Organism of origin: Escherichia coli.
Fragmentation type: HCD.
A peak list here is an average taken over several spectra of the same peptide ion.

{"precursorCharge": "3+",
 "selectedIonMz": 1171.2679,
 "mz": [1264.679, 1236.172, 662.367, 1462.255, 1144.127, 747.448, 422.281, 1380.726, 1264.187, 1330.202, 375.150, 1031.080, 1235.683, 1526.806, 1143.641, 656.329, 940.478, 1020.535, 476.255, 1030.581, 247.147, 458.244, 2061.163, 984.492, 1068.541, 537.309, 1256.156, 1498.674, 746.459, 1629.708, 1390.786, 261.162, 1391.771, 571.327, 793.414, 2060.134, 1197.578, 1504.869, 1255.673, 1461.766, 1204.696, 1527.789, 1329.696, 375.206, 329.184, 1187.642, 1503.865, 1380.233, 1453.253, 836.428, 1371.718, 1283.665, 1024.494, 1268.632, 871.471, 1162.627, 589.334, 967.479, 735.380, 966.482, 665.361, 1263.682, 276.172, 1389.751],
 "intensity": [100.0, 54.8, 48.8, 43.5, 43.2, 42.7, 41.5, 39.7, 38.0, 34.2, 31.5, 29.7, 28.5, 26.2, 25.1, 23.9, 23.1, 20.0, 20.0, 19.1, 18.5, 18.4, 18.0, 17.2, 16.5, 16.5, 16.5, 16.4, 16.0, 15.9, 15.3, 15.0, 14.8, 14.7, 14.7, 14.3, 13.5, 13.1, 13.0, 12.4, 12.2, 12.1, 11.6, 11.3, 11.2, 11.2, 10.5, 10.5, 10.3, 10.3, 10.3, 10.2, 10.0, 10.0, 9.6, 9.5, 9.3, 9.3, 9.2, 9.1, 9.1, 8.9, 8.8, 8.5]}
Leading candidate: FLNTLYTMGPSPEPN(+0.98)MTILWSEKLPLN(+0.98)FKK [0.99]
Bond coverage: 17 of 29
Source protein: Formate acetyltransferase 1 (pflB, P09373)
Position in protein: 357-386
Residues the ladder does not order: F1-L2, P12-E13, P14-I18, S21-L24, P25-L26, F28-K30
Ions assigned:
- y3, 422.281
- y4, 537.309
- y6, 747.448
- y10, 1204.696
- y11, 1390.786
- y12, 1503.865
- y17, 2061.163
- y17^2, 1031.080
- y19^2, 1144.127
- y20^2, 1187.642
- y21^2, 1236.172
- y22^2, 1264.679
- y23^2, 1330.202
- y24^2, 1380.726
- y25^2, 1462.255
- b2, 261.162
- b3, 375.206
- b4, 476.255
- b5, 589.334
- b8, 984.492
- y22-18^2, 1255.673
- y22-17^2, 1256.156
- y24-18^2, 1371.718
- y25-18^2, 1453.253
- b4-18, 458.244
- b5-18, 571.327
- b6-17, 735.380
- b7-17, 836.428
- b8-18, 966.482
- b8-17, 967.479
- b9-17, 1024.494
- int(FK), 276.172
- int(LNT), 329.184
- y11 13C, 1391.771
- y12 13C, 1504.869